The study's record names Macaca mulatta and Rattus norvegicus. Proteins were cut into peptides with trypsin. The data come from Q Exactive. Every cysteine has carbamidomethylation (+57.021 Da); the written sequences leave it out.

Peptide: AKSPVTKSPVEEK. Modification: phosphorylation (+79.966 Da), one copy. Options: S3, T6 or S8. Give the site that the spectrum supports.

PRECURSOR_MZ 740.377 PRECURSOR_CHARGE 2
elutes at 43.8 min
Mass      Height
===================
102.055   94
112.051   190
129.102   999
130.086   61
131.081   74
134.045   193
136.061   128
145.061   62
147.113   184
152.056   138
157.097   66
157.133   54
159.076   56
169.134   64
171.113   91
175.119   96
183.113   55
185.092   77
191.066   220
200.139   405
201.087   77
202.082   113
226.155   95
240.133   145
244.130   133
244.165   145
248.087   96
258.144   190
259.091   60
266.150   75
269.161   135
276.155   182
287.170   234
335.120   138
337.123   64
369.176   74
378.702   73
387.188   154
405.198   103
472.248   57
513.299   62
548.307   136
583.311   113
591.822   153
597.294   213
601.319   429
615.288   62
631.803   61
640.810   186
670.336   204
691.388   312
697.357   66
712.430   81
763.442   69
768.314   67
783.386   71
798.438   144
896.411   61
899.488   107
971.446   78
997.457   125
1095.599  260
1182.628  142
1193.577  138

The fragment evidence, b7 at 712.430, y6 at 768.314 and y7 at 896.411, agrees with S8 but not with T6. A fit to b3 at 287.170, y10++ at 597.294 and y10 at 1193.577 is obtained with S8 and not with S3. The site is S8: AKSPVTKS(+79.97)PVEEK.

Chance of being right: 99%
Peak labels:
129.102,y1-H2O
601.319,y5
200.139,b2
691.388,precursor-H3PO4++
1095.599,y10-H3PO4
287.170,b3
597.294,y10++
670.336,y6-H3PO4
258.144,y2-H2O
640.810,y11++
147.113,y1
276.155,y2
387.188,y3-H2O
591.822,y11-H3PO4++
798.438,y7-H3PO4
1182.628,y11-H3PO4
1193.577,y10
548.307,y10-H3PO4++
269.161,b3-H2O
997.457,y8
583.311,y5-H2O
899.488,y8-H3PO4
405.198,y3
102.055,Imm-E
712.430,b7
185.092,internal SP
768.314,y6
157.097,internal SP-CO
130.086,y1-NH3
896.411,y7
631.803,y11-H2O++
259.091,internal EE
183.113,b2-NH3